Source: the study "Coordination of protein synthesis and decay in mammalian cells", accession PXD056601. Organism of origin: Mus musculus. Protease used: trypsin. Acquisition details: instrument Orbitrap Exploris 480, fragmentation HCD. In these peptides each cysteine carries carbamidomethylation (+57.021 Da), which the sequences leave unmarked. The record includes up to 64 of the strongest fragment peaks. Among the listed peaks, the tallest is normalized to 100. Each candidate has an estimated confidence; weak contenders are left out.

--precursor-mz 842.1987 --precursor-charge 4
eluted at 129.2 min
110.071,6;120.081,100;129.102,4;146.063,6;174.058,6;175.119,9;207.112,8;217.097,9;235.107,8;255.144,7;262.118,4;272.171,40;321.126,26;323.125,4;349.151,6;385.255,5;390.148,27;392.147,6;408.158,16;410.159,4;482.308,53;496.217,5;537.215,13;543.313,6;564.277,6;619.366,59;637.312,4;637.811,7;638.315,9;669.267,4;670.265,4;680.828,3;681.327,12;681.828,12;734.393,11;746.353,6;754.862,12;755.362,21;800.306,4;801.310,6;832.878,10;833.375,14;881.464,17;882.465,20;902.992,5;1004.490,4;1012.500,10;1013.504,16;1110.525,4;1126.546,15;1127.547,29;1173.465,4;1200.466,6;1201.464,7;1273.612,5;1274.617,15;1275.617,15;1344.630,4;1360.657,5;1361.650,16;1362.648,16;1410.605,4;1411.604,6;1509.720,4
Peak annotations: imm. H = 110.071; y1+ = 175.119; b17++ = 902.992; y9+ = 1004.490
What it could be:
* IKEGSVIDHIQLISVGDMIEAINGQSLLGCR, probability 50%
* MPEFGVERDLSVYNLLLDVFPKEVFRPR, probability 5%